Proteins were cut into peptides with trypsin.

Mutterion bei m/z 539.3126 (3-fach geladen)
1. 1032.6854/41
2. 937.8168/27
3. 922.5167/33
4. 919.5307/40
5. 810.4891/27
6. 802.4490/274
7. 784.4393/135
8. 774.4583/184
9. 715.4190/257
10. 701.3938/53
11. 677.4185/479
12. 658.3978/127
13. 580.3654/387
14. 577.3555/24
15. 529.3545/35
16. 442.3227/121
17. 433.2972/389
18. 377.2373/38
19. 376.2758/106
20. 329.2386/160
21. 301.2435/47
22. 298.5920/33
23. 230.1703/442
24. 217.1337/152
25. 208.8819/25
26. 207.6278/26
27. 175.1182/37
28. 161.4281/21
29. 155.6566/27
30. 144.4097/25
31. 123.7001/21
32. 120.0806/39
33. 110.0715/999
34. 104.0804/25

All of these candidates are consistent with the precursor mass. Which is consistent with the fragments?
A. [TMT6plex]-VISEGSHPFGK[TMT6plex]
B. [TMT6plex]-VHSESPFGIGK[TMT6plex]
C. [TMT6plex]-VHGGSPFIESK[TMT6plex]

Candidate A, [TMT6plex]-VISEGSHPFGK[TMT6plex]. Matching the b and y ions to the spectrum gives 10 for A, 3 for B and 2 for C.

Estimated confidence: 0.99
Identified fragments: [(110.0715, "H immonium"), (120.0806, "F immonium"), (230.1703, "intact tag"), (301.2435, "a1"), (329.2386, "b1"), (376.2758, "y1"), (433.2972, "y2"), (442.3227, "b2"), (529.3545, "b3"), (580.3654, "y3"), (658.3978, "b4"), (677.4185, "y4"), (715.4190, "b5"), (774.4583, "a6"), (784.4393, "b6-H2O"), (802.4490, "b6")]